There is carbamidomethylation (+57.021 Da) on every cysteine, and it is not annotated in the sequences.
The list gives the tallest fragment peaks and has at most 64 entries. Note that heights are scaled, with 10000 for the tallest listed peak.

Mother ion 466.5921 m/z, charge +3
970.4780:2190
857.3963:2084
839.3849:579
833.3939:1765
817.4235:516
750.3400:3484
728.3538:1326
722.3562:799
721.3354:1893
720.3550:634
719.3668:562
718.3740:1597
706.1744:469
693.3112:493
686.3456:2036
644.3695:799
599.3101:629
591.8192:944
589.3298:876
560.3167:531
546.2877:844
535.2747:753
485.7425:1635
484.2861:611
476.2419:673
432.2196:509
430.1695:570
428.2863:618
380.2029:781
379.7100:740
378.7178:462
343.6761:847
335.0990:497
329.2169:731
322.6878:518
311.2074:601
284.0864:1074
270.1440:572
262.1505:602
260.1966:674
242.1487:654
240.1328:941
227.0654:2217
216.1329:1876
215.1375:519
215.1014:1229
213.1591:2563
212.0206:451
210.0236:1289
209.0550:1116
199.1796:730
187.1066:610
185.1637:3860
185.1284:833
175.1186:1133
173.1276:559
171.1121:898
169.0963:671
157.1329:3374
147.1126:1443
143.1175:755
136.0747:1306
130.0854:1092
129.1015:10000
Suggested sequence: SKLVLEEN[Deamidated]HSIK - high, 99%
Mods: deamidation on N8
Chemical formula: C61H104N16O21
Fragment ions: y1 (147.1126), y2 (260.1966), y4 (484.2861), y5 (599.3101), y6 (728.3538), y7 (857.3963), y8 (970.4780), y8++ (485.7425), y9++ (535.2747), y10++ (591.8192), b2 (216.1329), b3 (329.2169), b4 (428.2863), y1-H2O (129.1015), y1-NH3 (130.0854), y7-H2O (839.3849), b3-H2O (311.2074)

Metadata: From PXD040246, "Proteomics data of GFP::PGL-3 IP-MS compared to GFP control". The sample was sourced from Caenorhabditis elegans. Recorded for this sample: material: embryos; treatment: heat stress (26 °C); extract: GFP-Trap immunoprecipitation. Protein digestion was performed with trypsin. Spectra were acquired by HCD fragmentation; the instrument was Orbitrap Exploris 480.